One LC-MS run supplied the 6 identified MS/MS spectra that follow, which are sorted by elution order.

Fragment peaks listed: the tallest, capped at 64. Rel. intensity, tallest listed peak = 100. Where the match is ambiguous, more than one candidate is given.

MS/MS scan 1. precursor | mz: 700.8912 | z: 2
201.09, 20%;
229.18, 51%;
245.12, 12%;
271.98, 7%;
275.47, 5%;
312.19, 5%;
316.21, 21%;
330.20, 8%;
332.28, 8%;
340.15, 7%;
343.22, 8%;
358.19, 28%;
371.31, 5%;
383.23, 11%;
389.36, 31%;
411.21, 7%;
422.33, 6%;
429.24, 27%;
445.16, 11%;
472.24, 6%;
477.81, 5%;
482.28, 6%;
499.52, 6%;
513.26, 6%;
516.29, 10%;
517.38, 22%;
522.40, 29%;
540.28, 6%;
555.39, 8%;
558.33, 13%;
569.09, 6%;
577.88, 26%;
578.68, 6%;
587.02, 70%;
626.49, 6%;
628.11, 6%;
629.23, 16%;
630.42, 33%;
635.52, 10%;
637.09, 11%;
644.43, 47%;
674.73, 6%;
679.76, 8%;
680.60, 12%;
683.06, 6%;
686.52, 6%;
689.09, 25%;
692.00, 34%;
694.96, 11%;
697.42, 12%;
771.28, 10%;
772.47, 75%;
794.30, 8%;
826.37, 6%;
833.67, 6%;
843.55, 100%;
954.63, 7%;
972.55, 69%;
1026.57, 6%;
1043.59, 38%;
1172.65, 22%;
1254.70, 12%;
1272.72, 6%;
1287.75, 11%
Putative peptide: LDEAEAAALKGGKK
Est. probability: 99%
Elemental formula: C60H105N17O21
Calculated mass: 1399.7671 Da
Explained intensity: 76%
Protein's organism: Caenorhabditis elegans
Ion assignments:
201.09, 20% = a2;
229.18, 51% = b2;
245.12, 12% = unknown;
271.98, 7% = unknown;
275.47, 5% = unknown;
312.19, 5% = unknown;
316.21, 21% = unknown;
330.20, 8% = a3;
332.28, 8% = y3;
340.15, 7% = b3-H2O;
343.22, 8% = unknown;
358.19, 28% = b3;
371.31, 5% = y4-H2O;
383.23, 11% = unknown;
389.36, 31% = y4;
411.21, 7% = b4-H2O;
422.33, 6% = y9^2;
429.24, 27% = b4;
445.16, 11% = unknown;
472.24, 6% = unknown;
477.81, 5% = y10-H2O^2;
482.28, 6% = unknown;
499.52, 6% = unknown;
513.26, 6% = unknown;
516.29, 10% = unknown;
517.38, 22% = y5;
522.40, 29% = y11^2;
540.28, 6% = b5-H2O;
555.39, 8% = unknown;
558.33, 13% = b5;
569.09, 6% = unknown;
577.88, 26% = y12-H2O^2;
578.68, 6% = unknown;
587.02, 70% = y12^2;
626.49, 6% = unknown;
628.11, 6% = unknown;
629.23, 16% = b6;
630.42, 33% = y6;
635.52, 10% = y13-H2O^2;
637.09, 11% = unknown;
644.43, 47% = y13^2;
674.73, 6% = unknown;
679.76, 8% = unknown;
680.60, 12% = unknown;
683.06, 6% = unknown;
686.52, 6% = unknown;
689.09, 25% = unknown;
692.00, 34% = precursor-H2O^2;
694.96, 11% = unknown;
697.42, 12% = unknown;
771.28, 10% = b8;
772.47, 75% = y8;
794.30, 8% = unknown;
826.37, 6% = unknown;
833.67, 6% = unknown;
843.55, 100% = y9;
954.63, 7% = y10-H2O;
972.55, 69% = y10;
1026.57, 6% = y11-NH3;
1043.59, 38% = y11;
1172.65, 22% = y12;
1254.70, 12% = b13;
1272.72, 6% = unknown;
1287.75, 11% = y13

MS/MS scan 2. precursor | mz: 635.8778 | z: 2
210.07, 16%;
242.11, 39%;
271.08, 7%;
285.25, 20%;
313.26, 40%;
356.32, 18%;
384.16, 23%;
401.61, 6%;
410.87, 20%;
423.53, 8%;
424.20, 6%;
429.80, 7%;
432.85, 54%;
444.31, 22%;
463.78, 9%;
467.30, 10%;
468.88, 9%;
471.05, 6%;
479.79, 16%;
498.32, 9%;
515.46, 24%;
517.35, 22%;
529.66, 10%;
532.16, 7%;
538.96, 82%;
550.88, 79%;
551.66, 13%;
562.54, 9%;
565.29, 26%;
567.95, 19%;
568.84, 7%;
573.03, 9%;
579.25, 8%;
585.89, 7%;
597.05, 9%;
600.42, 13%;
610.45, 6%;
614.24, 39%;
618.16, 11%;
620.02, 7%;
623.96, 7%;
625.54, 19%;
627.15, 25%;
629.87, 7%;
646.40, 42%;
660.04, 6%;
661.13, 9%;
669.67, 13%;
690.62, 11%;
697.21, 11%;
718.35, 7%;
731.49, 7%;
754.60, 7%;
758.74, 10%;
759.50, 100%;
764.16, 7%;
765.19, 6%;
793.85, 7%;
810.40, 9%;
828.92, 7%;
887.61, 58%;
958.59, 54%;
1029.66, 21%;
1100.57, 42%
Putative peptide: AVAAAKLESALAR
Est. probability: 99%
Elemental formula: C55H99N17O17
Calculated mass: 1269.7405 Da
Explained intensity: 55%
Protein's organism: Caenorhabditis elegans
Ion assignments:
210.07, 16% = unknown;
242.11, 39% = b3;
271.08, 7% = unknown;
285.25, 20% = a4;
313.26, 40% = b4;
356.32, 18% = a5;
384.16, 23% = b5;
401.61, 6% = unknown;
410.87, 20% = unknown;
423.53, 8% = unknown;
424.20, 6% = unknown;
429.80, 7% = unknown;
432.85, 54% = unknown;
444.31, 22% = y8^2;
463.78, 9% = unknown;
467.30, 10% = unknown;
468.88, 9% = unknown;
471.05, 6% = unknown;
479.79, 16% = y9^2;
498.32, 9% = unknown;
515.46, 24% = y10^2;
517.35, 22% = y5;
529.66, 10% = unknown;
532.16, 7% = unknown;
538.96, 82% = unknown;
550.88, 79% = y11^2;
551.66, 13% = unknown;
562.54, 9% = unknown;
565.29, 26% = unknown;
567.95, 19% = unknown;
568.84, 7% = unknown;
573.03, 9% = unknown;
579.25, 8% = unknown;
585.89, 7% = unknown;
597.05, 9% = unknown;
600.42, 13% = y12^2;
610.45, 6% = unknown;
614.24, 39% = unknown;
618.16, 11% = unknown;
620.02, 7% = unknown;
623.96, 7% = unknown;
625.54, 19% = b7;
627.15, 25% = precursor-H2O^2;
629.87, 7% = unknown;
646.40, 42% = y6;
660.04, 6% = unknown;
661.13, 9% = unknown;
669.67, 13% = unknown;
690.62, 11% = unknown;
697.21, 11% = unknown;
718.35, 7% = unknown;
731.49, 7% = unknown;
754.60, 7% = b8;
758.74, 10% = unknown;
759.50, 100% = y7;
764.16, 7% = unknown;
765.19, 6% = unknown;
793.85, 7% = unknown;
810.40, 9% = unknown;
828.92, 7% = unknown;
887.61, 58% = y8;
958.59, 54% = y9;
1029.66, 21% = y10;
1100.57, 42% = y11

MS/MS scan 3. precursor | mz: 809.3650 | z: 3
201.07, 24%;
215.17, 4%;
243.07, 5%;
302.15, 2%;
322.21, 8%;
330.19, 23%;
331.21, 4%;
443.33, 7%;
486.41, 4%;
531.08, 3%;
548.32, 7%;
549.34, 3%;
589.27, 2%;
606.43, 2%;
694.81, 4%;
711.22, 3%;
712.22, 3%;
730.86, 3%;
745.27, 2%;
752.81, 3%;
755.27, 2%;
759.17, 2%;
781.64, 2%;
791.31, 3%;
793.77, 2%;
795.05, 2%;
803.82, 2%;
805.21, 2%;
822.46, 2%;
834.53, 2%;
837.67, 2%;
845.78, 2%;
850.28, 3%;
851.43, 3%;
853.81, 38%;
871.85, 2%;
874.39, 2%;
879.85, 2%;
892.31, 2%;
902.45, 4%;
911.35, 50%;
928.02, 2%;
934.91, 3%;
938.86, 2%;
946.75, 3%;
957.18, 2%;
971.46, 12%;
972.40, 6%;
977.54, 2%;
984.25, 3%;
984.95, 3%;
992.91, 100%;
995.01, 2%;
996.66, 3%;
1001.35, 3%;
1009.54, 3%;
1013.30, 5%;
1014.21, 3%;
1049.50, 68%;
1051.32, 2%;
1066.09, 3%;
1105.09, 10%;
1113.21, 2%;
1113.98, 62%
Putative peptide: SLELYDSC(cam)ARMEPYYPEFR
Est. probability: 99%
Elemental formula: C108H156N26O34S2
Calculated mass: 2425.0719 Da
Explained intensity: 62%
Ion assignments:
201.07, 24% = b2;
215.17, 4% = unknown;
243.07, 5% = unknown;
302.15, 2% = a3;
322.21, 8% = y2;
330.19, 23% = b3;
331.21, 4% = unknown;
443.33, 7% = b4;
486.41, 4% = unknown;
531.08, 3% = unknown;
548.32, 7% = y4;
549.34, 3% = y4 M+1;
589.27, 2% = unknown;
606.43, 2% = b5;
694.81, 4% = unknown;
711.22, 3% = unknown;
712.22, 3% = unknown;
730.86, 3% = unknown;
745.27, 2% = unknown;
752.81, 3% = unknown;
755.27, 2% = unknown;
759.17, 2% = unknown;
781.64, 2% = unknown;
791.31, 3% = unknown;
793.77, 2% = unknown;
795.05, 2% = unknown;
803.82, 2% = unknown;
805.21, 2% = unknown;
822.46, 2% = unknown;
834.53, 2% = unknown;
837.67, 2% = unknown;
845.78, 2% = unknown;
850.28, 3% = unknown;
851.43, 3% = unknown;
853.81, 38% = y13^2;
871.85, 2% = unknown;
874.39, 2% = y6;
879.85, 2% = unknown;
892.31, 2% = unknown;
902.45, 4% = unknown;
911.35, 50% = y14^2;
928.02, 2% = unknown;
934.91, 3% = unknown;
938.86, 2% = unknown;
946.75, 3% = unknown;
957.18, 2% = unknown;
971.46, 12% = y7;
972.40, 6% = y7 M+1;
977.54, 2% = unknown;
984.25, 3% = unknown;
984.95, 3% = unknown;
992.91, 100% = y15^2;
995.01, 2% = unknown;
996.66, 3% = unknown;
1001.35, 3% = unknown;
1009.54, 3% = unknown;
1013.30, 5% = unknown;
1014.21, 3% = unknown;
1049.50, 68% = unknown;
1051.32, 2% = unknown;
1066.09, 3% = unknown;
1105.09, 10% = unknown;
1113.21, 2% = unknown;
1113.98, 62% = y17^2

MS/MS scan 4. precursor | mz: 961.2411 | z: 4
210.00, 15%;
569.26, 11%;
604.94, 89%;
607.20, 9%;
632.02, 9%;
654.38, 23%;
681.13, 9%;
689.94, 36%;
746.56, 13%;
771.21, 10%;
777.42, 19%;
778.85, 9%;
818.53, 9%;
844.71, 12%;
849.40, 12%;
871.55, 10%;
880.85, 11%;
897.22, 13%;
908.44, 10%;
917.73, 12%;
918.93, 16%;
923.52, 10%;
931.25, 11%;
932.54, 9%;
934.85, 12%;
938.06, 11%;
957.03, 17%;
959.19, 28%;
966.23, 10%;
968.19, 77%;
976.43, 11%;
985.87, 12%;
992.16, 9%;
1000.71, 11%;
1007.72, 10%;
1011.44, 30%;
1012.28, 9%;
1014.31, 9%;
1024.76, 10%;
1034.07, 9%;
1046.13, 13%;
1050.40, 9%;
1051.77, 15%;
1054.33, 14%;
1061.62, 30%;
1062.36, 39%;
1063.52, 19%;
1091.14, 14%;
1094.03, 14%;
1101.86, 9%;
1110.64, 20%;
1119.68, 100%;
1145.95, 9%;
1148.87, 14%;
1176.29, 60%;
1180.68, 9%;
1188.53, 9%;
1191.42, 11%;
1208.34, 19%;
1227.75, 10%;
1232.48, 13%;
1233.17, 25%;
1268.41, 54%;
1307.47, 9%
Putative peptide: HLQEVGLMDNAVALIDTSPSSNEGYVVNFLVREPK
Est. probability: 90%
Elemental formula: C169H269N45O55S
Calculated mass: 3840.9356 Da
Explained intensity: 51%
Protein's organism: Caenorhabditis elegans
Ion assignments:
210.00, 15% = unknown;
569.26, 11% = b10^2;
604.94, 89% = b11^2;
607.20, 9% = b5;
632.02, 9% = unknown;
654.38, 23% = b12^2;
681.13, 9% = unknown;
689.94, 36% = b13^2;
746.56, 13% = b14^2;
771.21, 10% = unknown;
777.42, 19% = b7;
778.85, 9% = unknown;
818.53, 9% = unknown;
844.71, 12% = unknown;
849.40, 12% = unknown;
871.55, 10% = y7-NH3;
880.85, 11% = unknown;
897.22, 13% = unknown;
908.44, 10% = b8;
917.73, 12% = unknown;
918.93, 16% = unknown;
923.52, 10% = unknown;
931.25, 11% = unknown;
932.54, 9% = unknown;
934.85, 12% = unknown;
938.06, 11% = unknown;
957.03, 17% = precursor-H2O^4;
959.19, 28% = unknown;
966.23, 10% = unknown;
968.19, 77% = y17^2;
976.43, 11% = unknown;
985.87, 12% = unknown;
992.16, 9% = unknown;
1000.71, 11% = unknown;
1007.72, 10% = unknown;
1011.44, 30% = y18^2;
1012.28, 9% = unknown;
1014.31, 9% = unknown;
1024.76, 10% = unknown;
1034.07, 9% = unknown;
1046.13, 13% = unknown;
1050.40, 9% = unknown;
1051.77, 15% = unknown;
1054.33, 14% = unknown;
1061.62, 30% = unknown;
1062.36, 39% = y19^2;
1063.52, 19% = unknown;
1091.14, 14% = unknown;
1094.03, 14% = unknown;
1101.86, 9% = unknown;
1110.64, 20% = unknown;
1119.68, 100% = y20^2;
1145.95, 9% = unknown;
1148.87, 14% = unknown;
1176.29, 60% = y21^2;
1180.68, 9% = unknown;
1188.53, 9% = unknown;
1191.42, 11% = unknown;
1208.34, 19% = unknown;
1227.75, 10% = unknown;
1232.48, 13% = unknown;
1233.17, 25% = unknown;
1268.41, 54% = y23^2;
1307.47, 9% = b12

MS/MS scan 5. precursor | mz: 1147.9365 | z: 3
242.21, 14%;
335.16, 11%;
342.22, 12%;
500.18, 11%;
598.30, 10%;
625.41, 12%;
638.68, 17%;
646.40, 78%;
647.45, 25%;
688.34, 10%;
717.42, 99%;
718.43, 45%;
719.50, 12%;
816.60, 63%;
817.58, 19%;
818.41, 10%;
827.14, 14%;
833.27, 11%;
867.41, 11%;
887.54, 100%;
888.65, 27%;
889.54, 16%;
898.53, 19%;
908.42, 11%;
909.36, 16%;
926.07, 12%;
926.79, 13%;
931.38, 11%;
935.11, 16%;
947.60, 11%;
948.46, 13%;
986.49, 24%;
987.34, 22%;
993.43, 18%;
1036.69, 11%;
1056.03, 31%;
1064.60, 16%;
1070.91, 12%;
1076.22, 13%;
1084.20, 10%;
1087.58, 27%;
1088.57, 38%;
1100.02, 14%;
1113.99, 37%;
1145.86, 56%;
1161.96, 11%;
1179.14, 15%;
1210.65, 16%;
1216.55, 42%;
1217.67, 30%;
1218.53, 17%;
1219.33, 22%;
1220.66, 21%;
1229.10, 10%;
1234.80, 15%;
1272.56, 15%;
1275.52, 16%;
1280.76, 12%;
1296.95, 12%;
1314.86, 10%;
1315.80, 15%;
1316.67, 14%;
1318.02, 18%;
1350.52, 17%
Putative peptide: LKPPFPADIGLFGC(cam)PTTVTNVETVAVAPTIC(cam)R
Est. probability: 90%
Elemental formula: C155H249N39O45S2
Calculated mass: 3440.7836 Da
Explained intensity: 51%
Protein's organism: Caenorhabditis elegans
Ion assignments:
242.21, 14% = b2;
335.16, 11% = y2;
342.22, 12% = unknown;
500.18, 11% = unknown;
598.30, 10% = unknown;
625.41, 12% = unknown;
638.68, 17% = unknown;
646.40, 78% = y5;
647.45, 25% = y5 M+1;
688.34, 10% = unknown;
717.42, 99% = y6;
718.43, 45% = y6 M+1;
719.50, 12% = unknown;
816.60, 63% = y7;
817.58, 19% = y7 M+1;
818.41, 10% = unknown;
827.14, 14% = unknown;
833.27, 11% = unknown;
867.41, 11% = unknown;
887.54, 100% = y8;
888.65, 27% = y8 M+1;
889.54, 16% = unknown;
898.53, 19% = unknown;
908.42, 11% = unknown;
909.36, 16% = unknown;
926.07, 12% = unknown;
926.79, 13% = unknown;
931.38, 11% = unknown;
935.11, 16% = unknown;
947.60, 11% = b18-H2O^2;
948.46, 13% = unknown;
986.49, 24% = y9;
987.34, 22% = unknown;
993.43, 18% = unknown;
1036.69, 11% = b10;
1056.03, 31% = unknown;
1064.60, 16% = unknown;
1070.91, 12% = unknown;
1076.22, 13% = unknown;
1084.20, 10% = unknown;
1087.58, 27% = y10;
1088.57, 38% = unknown;
1100.02, 14% = unknown;
1113.99, 37% = b21^2;
1145.86, 56% = unknown;
1161.96, 11% = unknown;
1179.14, 15% = unknown;
1210.65, 16% = unknown;
1216.55, 42% = y11;
1217.67, 30% = y11 M+1;
1218.53, 17% = unknown;
1219.33, 22% = unknown;
1220.66, 21% = unknown;
1229.10, 10% = b23^2;
1234.80, 15% = unknown;
1272.56, 15% = unknown;
1275.52, 16% = unknown;
1280.76, 12% = unknown;
1296.95, 12% = b12;
1314.86, 10% = unknown;
1315.80, 15% = y12;
1316.67, 14% = y12 M+1;
1318.02, 18% = unknown;
1350.52, 17% = unknown

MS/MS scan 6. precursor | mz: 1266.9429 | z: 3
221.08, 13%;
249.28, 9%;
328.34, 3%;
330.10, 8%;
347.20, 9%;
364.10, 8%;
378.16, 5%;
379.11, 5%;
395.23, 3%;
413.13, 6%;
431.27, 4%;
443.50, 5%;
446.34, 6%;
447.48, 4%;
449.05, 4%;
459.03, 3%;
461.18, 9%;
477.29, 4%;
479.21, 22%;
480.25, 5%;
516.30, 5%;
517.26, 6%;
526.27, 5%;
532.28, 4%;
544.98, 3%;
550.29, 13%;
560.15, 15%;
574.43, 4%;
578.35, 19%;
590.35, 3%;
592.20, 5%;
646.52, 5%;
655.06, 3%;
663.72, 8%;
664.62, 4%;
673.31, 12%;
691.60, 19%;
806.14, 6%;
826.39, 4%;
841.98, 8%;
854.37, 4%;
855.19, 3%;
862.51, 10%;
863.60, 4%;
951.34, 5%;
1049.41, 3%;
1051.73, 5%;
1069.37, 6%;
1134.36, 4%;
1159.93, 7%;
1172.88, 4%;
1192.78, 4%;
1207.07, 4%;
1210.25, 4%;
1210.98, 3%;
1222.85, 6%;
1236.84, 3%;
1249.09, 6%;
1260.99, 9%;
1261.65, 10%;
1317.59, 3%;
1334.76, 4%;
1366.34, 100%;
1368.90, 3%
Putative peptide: TFDDVLYNTPLTTC(cam)YSLIAKDC(cam)SEEPTFAVLSK
Est. probability: 99%
Elemental formula: C169H260N38O57S2
Calculated mass: 3797.8056 Da
Explained intensity: 41%
Ion assignments:
221.08, 13% = a2;
249.28, 9% = b2;
328.34, 3% = unknown;
330.10, 8% = unknown;
347.20, 9% = y3;
364.10, 8% = b3;
378.16, 5% = unknown;
379.11, 5% = unknown;
395.23, 3% = unknown;
413.13, 6% = unknown;
431.27, 4% = unknown;
443.50, 5% = unknown;
446.34, 6% = y4;
447.48, 4% = unknown;
449.05, 4% = unknown;
459.03, 3% = unknown;
461.18, 9% = b4-H2O;
477.29, 4% = unknown;
479.21, 22% = b4;
480.25, 5% = b4 M+1;
516.30, 5% = unknown;
517.26, 6% = y5;
526.27, 5% = unknown;
532.28, 4% = unknown;
544.98, 3% = unknown;
550.29, 13% = a5;
560.15, 15% = b5-H2O;
574.43, 4% = unknown;
578.35, 19% = b5;
590.35, 3% = unknown;
592.20, 5% = unknown;
646.52, 5% = unknown;
655.06, 3% = unknown;
663.72, 8% = unknown;
664.62, 4% = unknown;
673.31, 12% = b6-H2O;
691.60, 19% = b6;
806.14, 6% = unknown;
826.39, 4% = unknown;
841.98, 8% = unknown;
854.37, 4% = b7;
855.19, 3% = unknown;
862.51, 10% = y8;
863.60, 4% = y8 M+1;
951.34, 5% = unknown;
1049.41, 3% = unknown;
1051.73, 5% = unknown;
1069.37, 6% = b9;
1134.36, 4% = unknown;
1159.93, 7% = unknown;
1172.88, 4% = unknown;
1192.78, 4% = unknown;
1207.07, 4% = unknown;
1210.25, 4% = y21^2;
1210.98, 3% = unknown;
1222.85, 6% = unknown;
1236.84, 3% = unknown;
1249.09, 6% = unknown;
1260.99, 9% = unknown;
1261.65, 10% = b11-H2O;
1317.59, 3% = unknown;
1334.76, 4% = unknown;
1366.34, 100% = unknown;
1368.90, 3% = unknown

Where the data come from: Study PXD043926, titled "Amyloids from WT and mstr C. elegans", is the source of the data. In terms of species, the sample is from Caenorhabditis elegans. Young adult worms homogenized in NP-40 lysis buffer, Benzonase-treated; insoluble pellet washed, amyloids recovered in water washes and salted out with 200 mM NaCl; trypsin and chymotrypsin digestion; Orbitrap Fusion Lumos LC-MS/MS. Experimental condition: strain: N2; genotype: wild type; material: whole worms; time: young adult; extract: amyloid enrichment (water-recovered, NaCl-precipitated insoluble fraction). Enzyme: trypsin. Measured on Orbitrap Fusion Lumos (HCD). Expect fragment mass errors of up to 0.5 m/z.